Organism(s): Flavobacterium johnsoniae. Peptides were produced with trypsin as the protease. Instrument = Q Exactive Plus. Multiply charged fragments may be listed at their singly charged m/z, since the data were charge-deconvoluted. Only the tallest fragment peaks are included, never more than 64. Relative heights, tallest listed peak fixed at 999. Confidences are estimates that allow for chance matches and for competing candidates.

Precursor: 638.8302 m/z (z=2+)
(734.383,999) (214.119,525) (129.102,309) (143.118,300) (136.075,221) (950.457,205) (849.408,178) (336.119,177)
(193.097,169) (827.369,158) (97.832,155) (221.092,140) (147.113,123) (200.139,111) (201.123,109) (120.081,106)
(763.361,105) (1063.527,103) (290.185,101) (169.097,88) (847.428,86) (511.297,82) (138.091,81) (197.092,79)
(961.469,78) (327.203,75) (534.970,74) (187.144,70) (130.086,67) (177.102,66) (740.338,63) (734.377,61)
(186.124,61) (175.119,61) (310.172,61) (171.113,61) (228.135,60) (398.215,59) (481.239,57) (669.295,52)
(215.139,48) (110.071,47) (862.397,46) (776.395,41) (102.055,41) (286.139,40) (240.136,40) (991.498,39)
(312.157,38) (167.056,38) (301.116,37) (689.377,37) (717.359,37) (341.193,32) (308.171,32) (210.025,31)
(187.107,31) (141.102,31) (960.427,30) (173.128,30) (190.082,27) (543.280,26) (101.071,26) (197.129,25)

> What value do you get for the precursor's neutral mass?
Taking the proton mass 1.00728 off the m/z and then multiplying by 2 gives 1275.646 Da.

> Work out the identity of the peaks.
* 734.383 = y7
* 214.119 = b2
* 129.102 = y1-H2O
* 136.075 = Y immonium
* 950.457 = y9
* 849.408 = y8
* 193.097 = int GY-CO
* 221.092 = int GY
* 147.113 = y1
* 200.139 = int NL-CO
* 197.092 = b2-NH3
* 327.203 = b3
* 187.144 = int LT-CO
* 130.086 = y1-NH3
* 186.124 = a2
* 310.172 = y2
* 228.135 = int NL
* 481.239 = y4
* 215.139 = int LT
* 717.359 = y7-NH3
* 543.280 = b5
* 197.129 = int LT-H2O

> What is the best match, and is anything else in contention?
  VNLTDPGVNGYK - 99%